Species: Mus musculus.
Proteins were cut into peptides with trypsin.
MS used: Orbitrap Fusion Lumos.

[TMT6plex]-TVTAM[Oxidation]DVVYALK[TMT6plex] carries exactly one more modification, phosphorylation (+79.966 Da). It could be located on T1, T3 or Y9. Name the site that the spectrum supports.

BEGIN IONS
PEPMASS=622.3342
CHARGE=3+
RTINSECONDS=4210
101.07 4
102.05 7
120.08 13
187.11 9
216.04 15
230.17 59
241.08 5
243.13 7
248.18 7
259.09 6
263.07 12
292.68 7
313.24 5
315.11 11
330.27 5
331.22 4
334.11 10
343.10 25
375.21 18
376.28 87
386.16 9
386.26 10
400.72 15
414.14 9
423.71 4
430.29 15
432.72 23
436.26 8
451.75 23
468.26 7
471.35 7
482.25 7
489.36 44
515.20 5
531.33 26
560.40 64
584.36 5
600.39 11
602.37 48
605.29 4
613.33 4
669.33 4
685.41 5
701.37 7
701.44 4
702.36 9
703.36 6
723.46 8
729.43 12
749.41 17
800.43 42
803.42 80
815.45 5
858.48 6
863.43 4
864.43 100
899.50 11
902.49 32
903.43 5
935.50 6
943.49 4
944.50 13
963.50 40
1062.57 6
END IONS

b4 at 602.37, y4 at 803.42 and b6 at 864.43: consistent with Y9, not with T3. Looking at b4 at 602.37, y4 at 803.42 and b6 at 864.43, the match is with Y9, not with T1. [TMT6plex]-TVTAM[Oxidation]DVVY[Phospho]ALK[TMT6plex], with Y9 as the site.

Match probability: 99%
Fragment matches:
  216.04 imm Y(ph)
  230.17 tag ion
  263.07 internal M[Oxidation]D
  315.11 internal VY[Phospho]-CO
  331.22 b1
  334.11 internal AM[Oxidation]D
  343.10 internal VY[Phospho]
  376.28 y1
  414.14 internal VY[Phospho]A
  430.29 b2
  451.75 y5²⁺
  471.35 y2-H2O
  489.36 y2
  531.33 b3
  560.40 y3
  584.36 b4-H2O
  602.37 b4
  685.41 b5-CH4SO
  749.41 b5
  800.43 b6-CH4SO
  803.42 y4
  864.43 b6
  899.50 b7-CH4SO
  902.49 y5
  935.50 a7
  963.50 b7
  1062.57 b8